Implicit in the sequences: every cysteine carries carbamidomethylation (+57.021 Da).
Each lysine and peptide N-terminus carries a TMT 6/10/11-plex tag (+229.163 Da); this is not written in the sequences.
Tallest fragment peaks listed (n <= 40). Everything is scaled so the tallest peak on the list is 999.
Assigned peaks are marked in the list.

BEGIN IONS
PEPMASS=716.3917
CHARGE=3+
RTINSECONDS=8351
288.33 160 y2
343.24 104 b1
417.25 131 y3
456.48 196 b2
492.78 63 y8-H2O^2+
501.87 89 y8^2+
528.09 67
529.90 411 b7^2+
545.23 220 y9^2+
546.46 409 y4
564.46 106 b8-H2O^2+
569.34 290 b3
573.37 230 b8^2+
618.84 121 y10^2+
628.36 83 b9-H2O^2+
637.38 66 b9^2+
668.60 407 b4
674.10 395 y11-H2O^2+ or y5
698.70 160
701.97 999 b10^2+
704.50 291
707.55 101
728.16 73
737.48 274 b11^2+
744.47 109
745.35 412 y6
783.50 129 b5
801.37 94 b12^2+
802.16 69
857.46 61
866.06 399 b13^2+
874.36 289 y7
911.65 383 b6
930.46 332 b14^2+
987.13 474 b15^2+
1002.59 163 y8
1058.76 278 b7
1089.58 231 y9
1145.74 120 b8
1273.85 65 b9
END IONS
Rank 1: ILIVDQFSQEAQEQ(deam)IR, probability 98%
Chemical formula: C92[13C]4H156N23[15N]O31; Theoretical neutral mass: 2146.1473 Da; Cleavages seen: 15 of 15; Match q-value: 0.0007; From protein: Phosphoglycerate dehydrogenase (PAPYR_6384, A0ABQ8UHT1); Residues: 27-42; Taxon: Paratrimastix pyriformis; Measured neutral mass: 2146.153 Da; Residues the ladder does not order: none

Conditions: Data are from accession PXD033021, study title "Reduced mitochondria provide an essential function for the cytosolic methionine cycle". This sample is of Paratrimastix pyriformis origin. Experimental condition: material: cells; tmt channels: differential centrifugation subcellular fractions (LOPIT). Proteins were cut into peptides with trypsin. The fragmentation method was CID, and the measurements were made on Orbitrap Fusion. Fragments were measured at unit resolution, so match them within 0.5 m/z.